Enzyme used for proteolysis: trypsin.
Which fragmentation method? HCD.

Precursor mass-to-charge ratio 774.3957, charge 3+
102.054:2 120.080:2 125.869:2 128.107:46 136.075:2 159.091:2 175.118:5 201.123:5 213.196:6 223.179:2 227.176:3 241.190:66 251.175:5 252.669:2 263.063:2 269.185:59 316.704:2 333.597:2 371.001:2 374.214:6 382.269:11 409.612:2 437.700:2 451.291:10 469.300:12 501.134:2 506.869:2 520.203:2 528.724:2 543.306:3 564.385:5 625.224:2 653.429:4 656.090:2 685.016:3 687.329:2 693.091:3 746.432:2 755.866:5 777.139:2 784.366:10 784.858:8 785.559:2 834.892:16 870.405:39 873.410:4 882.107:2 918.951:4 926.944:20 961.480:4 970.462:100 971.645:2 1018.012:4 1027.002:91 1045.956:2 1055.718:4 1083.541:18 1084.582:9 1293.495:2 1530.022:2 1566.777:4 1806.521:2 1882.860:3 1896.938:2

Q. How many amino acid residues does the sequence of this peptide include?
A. A total of 21 residues.

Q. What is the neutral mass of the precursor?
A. 2320.165 Da, calculated as (m/z − 1.00728) × 3.

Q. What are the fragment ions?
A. y(1) at 175.118 | y(3) at 374.214 | y(12)++ at 687.329 | y(14)++ at 784.366 | y(15)++ at 834.892 | y(16)++ at 870.405 | y(17)++ at 926.944 | y(18)++ at 970.462 | y(19)++ at 1027.002 | y(20)++ at 1083.541 | b(2) at 269.185 | b(3) at 382.269 | b(4) at 469.300 | b(6) at 653.429 | b(2)-H2O at 251.175 | b(4)-H2O at 451.291 | a(1) at 128.107 | a(2) at 241.190 | internal IS at 201.123 | internal LI at 227.176 | imm E at 102.054

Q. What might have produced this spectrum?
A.
#1 [Acetyl]-ILISLATGHREEGGENLDQAR	99%

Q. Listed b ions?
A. b2, b3, b4 and b6.

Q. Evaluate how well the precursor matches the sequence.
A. With a calculated m/z of 774.3997, the error comes to -5.1 ppm.